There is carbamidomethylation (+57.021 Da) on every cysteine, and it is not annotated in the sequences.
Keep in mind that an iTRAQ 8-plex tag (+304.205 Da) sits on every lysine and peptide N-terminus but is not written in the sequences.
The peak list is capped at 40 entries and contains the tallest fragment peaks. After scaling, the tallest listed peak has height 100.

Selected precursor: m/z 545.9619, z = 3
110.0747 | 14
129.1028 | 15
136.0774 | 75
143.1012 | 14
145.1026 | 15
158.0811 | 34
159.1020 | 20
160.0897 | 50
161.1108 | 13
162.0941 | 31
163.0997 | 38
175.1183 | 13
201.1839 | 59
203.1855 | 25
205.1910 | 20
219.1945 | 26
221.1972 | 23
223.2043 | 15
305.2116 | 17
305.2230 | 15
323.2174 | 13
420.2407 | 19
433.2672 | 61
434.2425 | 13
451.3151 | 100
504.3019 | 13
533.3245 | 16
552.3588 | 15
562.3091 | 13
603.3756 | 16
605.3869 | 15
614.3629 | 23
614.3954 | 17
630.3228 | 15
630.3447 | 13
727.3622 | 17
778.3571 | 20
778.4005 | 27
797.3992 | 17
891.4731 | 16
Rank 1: QESELMYK
Confidence: secure, 98%
Could also be: none close
PTMs: only the fixed ones | Molecular formula: C58[13C]14H118N16[15N]2O22S | Theoretical neutral mass: 1634.8799 Da | Backbone bonds with an ion: 4 of 7 | Species: Felis catus
Peaks accounted for: 136.08 is immonium Y | 305.21 is cleaved tag | 433.27 is b1 | 451.32 is y1 | 562.31 is b2 | 891.47 is b5

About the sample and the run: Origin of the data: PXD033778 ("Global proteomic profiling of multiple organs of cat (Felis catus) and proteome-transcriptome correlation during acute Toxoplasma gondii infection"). organism=Felis catus. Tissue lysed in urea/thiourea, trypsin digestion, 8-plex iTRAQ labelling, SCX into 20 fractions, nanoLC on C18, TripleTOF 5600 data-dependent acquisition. Sample conditions: time: 7 days post-infection. The sample was digested using trypsin. Measurements were performed with TripleTOF 5600 as the instrument.